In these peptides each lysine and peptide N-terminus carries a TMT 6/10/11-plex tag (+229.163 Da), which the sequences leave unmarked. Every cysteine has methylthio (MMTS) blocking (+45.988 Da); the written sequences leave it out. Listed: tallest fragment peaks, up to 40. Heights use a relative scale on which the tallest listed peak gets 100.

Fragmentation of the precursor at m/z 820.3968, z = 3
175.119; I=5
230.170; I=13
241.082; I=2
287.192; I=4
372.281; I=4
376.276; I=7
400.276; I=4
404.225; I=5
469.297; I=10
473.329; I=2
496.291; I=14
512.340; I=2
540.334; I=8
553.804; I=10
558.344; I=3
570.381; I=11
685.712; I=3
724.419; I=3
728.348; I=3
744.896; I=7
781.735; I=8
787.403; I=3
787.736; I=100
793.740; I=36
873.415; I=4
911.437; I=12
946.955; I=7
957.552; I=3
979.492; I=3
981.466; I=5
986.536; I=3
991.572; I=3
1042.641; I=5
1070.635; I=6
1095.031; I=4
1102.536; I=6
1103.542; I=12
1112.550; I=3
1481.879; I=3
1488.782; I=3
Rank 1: GLS[Phospho]APSCPGLDDKTEASAR
P(correct): 0.95
Other contenders: n/a
Mods: phosphorylation on S3 | Calculated mass: 2458.1639 Da | Error: +1.9 ppm | Backbone bonds with an ion: 9 of 18 | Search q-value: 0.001 | Species: Mus musculus
Peak identities: {"175.119": "y1", "230.170": "whole tag", "287.192": "b1", "372.281": "a2", "400.276": "b2", "404.225": "y4", "469.297": "b3-H3PO4", "496.291": "y7^2", "540.334": "b4-H3PO4", "553.804": "y8^2", "724.419": "b6-H3PO4", "744.896": "y12^2", "787.736": "precursor-H3PO4^3", "873.415": "b7-H3PO4", "911.437": "y15^2", "946.955": "y16^2", "979.492": "b15-H3PO4^2", "981.466": "y17-H3PO4^2", "991.572": "y7", "1488.782": "y12"}

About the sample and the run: The sample is from Mus musculus. Experimental condition: strain: C57BL/6J; material: quadriceps muscle; extract: TiO2 phosphopeptide enrichment (acetyl-lysine flow-through); sex: male; mixed groups: young, aged, aged + Corylin, pooled reference. Protease for the digest: trypsin. Analysis was carried out on Orbitrap Fusion Lumos.